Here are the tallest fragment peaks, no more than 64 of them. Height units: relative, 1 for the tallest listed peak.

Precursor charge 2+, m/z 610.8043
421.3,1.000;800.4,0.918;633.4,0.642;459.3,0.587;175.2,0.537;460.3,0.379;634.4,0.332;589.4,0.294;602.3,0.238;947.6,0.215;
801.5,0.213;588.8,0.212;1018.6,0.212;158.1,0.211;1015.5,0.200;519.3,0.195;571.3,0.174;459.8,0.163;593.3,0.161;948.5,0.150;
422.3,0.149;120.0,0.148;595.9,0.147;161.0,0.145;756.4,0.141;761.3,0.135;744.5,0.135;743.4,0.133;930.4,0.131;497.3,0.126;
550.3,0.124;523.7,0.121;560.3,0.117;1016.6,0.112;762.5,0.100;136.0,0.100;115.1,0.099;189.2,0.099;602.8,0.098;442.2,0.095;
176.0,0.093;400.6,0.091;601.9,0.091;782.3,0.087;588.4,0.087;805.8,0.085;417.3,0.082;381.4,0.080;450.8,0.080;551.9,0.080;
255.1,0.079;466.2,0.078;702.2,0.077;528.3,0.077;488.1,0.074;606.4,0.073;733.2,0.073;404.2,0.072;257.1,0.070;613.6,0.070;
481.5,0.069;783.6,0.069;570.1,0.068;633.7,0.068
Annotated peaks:
y3: 421.3
b7: 800.4
y5: 633.4
y7²⁺: 459.3
y1: 175.2
b8: 947.6
b7 M+1: 801.5
a9: 1018.6
y1-NH3: 158.1
y8-NH3: 1015.5
y4-NH3: 519.3
b5-NH3: 571.3
b8 M+1: 948.5
y3 M+1: 422.3
imm. F: 120.0
a2: 161.0
y6: 761.3
y6-H2O: 743.4
b8-NH3: 930.4
y9²⁺ or a5: 560.3
y8-NH3 M+1: 1016.6
b2: 189.2
b4-H2O: 442.2
precursor-H2O²⁺: 601.9
b7-H2O: 782.3
b5: 588.4
y6²⁺: 381.4
y3-NH3: 404.2
y2-NH3: 257.1
Assignment: TSDRQPDFVR
ID confidence: very high, 99%
Formula: C51H81N17O18
Share of listed intensity explained: 62%
Bonds covered: 7 of 9
Organism: Chlamydomonas reinhardtii

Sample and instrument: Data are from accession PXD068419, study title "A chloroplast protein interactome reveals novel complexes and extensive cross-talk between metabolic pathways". The sample was sourced from Chlamydomonas reinhardtii. Proteolytic enzyme: trypsin. These spectra were measured on Orbitrap Fusion Lumos. Fragment masses are of low resolution, good to about 0.5 m/z.